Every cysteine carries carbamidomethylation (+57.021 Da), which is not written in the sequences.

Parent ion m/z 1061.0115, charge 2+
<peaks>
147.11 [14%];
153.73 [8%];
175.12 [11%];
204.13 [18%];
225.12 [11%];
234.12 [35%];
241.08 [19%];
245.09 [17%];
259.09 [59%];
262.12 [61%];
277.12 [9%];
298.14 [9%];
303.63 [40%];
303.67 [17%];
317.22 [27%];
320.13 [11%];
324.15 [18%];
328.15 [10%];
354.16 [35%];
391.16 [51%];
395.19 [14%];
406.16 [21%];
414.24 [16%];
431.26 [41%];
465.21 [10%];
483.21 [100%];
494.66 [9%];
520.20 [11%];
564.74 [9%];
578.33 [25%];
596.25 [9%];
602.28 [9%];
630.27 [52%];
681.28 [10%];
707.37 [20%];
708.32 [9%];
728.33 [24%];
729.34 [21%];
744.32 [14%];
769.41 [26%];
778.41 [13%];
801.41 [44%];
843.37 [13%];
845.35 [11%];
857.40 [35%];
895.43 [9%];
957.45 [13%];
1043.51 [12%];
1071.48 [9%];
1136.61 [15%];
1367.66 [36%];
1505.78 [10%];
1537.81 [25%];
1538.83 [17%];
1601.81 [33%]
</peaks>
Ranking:
1. NFEEPPEAASSALALM[Oxidation]NSVK (prob. 0.90)
Calculated mass: 2120.0096 Da
Precursor mass error: -0.5 ppm
Matched intensity: 35%
Cleavages seen: 7 of 19
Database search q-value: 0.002
Protein: Coiled-coil domain-containing protein 106 (CCDC106, Q9BWC9)
Location: 43-62
Species: Homo sapiens
Order not shown by the fragments: N1-F2, P5-A9, S10-L13, L15-V19
Fragment ions:
- 147.11: y1
- 234.12: a2
- 245.09: b2-NH3
- 262.12: b2
- 298.14: int(PEA)
- 324.15: int(EPP)
- 391.16: b3
- 395.19: int(PPEA)
- 406.16: int(FEE)
- 520.20: b4
- 707.37: y6
- 769.41: y16-CH4SO^2
- 778.41: y7
- 801.41: y16^2
- 1136.61: y11
- 1537.81: y16-CH4SO
- 1601.81: y16

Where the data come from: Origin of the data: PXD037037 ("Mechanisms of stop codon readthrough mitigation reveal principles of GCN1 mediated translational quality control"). Organisms in this study: Caenorhabditis elegans and Homo sapiens. Proteolysis was carried out with trypsin. Mass spectrometer: Q Exactive HF. Fragmentation method: HCD.